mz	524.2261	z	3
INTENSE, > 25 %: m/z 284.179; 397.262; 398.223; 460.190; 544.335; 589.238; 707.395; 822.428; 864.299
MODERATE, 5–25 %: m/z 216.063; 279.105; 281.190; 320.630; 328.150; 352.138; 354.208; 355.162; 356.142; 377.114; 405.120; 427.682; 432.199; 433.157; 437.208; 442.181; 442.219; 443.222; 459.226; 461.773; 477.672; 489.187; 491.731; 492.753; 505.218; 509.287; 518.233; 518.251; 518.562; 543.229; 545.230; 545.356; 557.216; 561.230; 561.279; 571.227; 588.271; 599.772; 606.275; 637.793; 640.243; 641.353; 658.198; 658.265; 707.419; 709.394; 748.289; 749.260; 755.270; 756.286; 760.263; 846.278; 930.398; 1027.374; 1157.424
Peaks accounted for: 284.179 is y2 | 397.262 is y3 | 544.335 is y4 | 707.395 is y5 | 354.208 is y5^2+ | 822.428 is y6 | 491.731 is y7^2+ | 599.772 is y9^2+ | 460.190 is b4 | 589.238 is b5 | 749.260 is b6 | 864.299 is b7 | 1027.374 is b8 | 442.181 is b4-H2O | 571.227 is b5-H2O | 846.278 is b7-H2O | 1157.424 is b9-NH3 | 432.199 is a4 | 518.233 is precursor-H2O^3+ | 518.562 is precursor-NH3^3+ | 398.223 is int(FLH) | 505.218 is int(KSEC(cam))
Potential peptides:
  C(pyrocam)TKSEC(cam)DYFLHK: 0.70
Neutral mass: 1569.656 Da

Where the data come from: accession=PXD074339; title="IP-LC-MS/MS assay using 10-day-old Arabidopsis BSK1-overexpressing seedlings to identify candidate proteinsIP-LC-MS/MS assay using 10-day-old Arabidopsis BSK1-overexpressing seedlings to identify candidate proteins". The sample was obtained from Arabidopsis thaliana. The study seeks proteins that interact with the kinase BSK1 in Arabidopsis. Experimental condition: material: seedlings; time: 10 days; extract: anti-GFP immunoprecipitation. Enzyme: trypsin. These are CID spectra acquired on timsTOF Pro.